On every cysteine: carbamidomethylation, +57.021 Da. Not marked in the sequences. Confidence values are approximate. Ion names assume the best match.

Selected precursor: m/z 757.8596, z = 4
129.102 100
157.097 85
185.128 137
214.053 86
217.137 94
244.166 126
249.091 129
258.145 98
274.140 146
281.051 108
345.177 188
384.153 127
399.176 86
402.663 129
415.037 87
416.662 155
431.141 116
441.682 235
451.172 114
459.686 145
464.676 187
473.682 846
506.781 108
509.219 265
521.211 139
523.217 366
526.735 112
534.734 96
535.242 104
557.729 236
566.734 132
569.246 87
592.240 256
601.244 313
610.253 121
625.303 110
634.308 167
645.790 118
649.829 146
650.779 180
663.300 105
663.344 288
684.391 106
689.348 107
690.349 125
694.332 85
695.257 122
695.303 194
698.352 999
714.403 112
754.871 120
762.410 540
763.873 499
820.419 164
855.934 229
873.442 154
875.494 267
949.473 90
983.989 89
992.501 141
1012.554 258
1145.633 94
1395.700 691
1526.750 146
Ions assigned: 129.102 = y1-H2O, 185.128 = internal AI, 249.091 = b2, 258.145 = internal SVA, 274.140 = internal VSS, 345.177 = internal SSVA, 384.153 = internal PNGD, 416.662 = b7 2+, 464.676 = b8-H2O 2+, 473.682 = b8 2+, 506.781 = y9 2+, 521.211 = internal PNGDH, 523.217 = b9 2+, 557.729 = b10-H2O 2+, 566.734 = b10 2+, 601.244 = b11-H2O 2+, 610.253 = b11 2+, 649.829 = y12 2+, 650.779 = b12-H2O 2+, 663.344 = y6, 689.348 = y13-H2O 2+, 695.257 = b6, 695.303 = b13 2+, 698.352 = y13 2+, 754.871 = y14-H2O 2+, 762.410 = y7, 763.873 = y14 2+, 820.419 = y15 2+, 855.934 = y16 2+, 875.494 = y8, 983.989 = y19-NH3 2+, 992.501 = y19 2+, 1012.554 = y9, 1395.700 = y13, 1526.750 = y14
Candidates, best first: {"TM(ox)HGHDHNVSSVAIMPNGDHIVSASRDK": "99%"}
PTMs: oxidation on M2; Precursor error: +1.8 ppm; Bonds covered: 16 of 27; Protein match: Platelet-activating factor acetylhydrolase IB subunit beta (PAFAH1B1, P43034); Species: Homo sapiens

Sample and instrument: Organism of origin: Homo sapiens. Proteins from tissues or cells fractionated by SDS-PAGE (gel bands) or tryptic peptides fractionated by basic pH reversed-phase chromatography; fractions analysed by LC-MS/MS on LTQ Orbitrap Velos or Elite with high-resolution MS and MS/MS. Experimental condition: clinical group: histologically normal; time: fetal; material: ovary; extract: basic reversed-phase peptide fractionation; method: basic reversed-phase fractionation, LTQ Orbitrap Elite; fraction: 10. Peptides were produced with trypsin as the protease. Fragmentation type: HCD.